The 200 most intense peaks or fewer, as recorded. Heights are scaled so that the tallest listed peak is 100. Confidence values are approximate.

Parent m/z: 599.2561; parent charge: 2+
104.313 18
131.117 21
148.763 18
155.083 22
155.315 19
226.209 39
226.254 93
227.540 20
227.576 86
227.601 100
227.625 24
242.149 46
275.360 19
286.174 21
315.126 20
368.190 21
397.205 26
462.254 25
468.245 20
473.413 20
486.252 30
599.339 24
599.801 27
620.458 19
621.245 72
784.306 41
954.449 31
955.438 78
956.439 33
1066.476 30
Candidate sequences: {"EANVYPAEC[Methylthio]R": 0.90}
Precursor mass error: +1.9 ppm | Share of listed intensity explained: 12% | Protein: DNA-directed RNA polymerase I subunit RPA2 (POLR1B, Q9H9Y6) | Protein positions: 95-104 | Measured neutral mass: 1196.498 Da
Fragment matches: 621.245 -> y5, 784.306 -> y6, 315.126 -> b3

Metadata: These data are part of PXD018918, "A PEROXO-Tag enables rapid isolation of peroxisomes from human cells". The sample under study is from Homo sapiens. The sample: strain: HEK293T; material: whole-cell lysate; extract: none (whole-cell digest); pool: Control-PEROXO and HA-PEROXO cells combined, high pH fractionated. The protein sample was treated with trypsin for digestion. MS used: Q Exactive HF-X.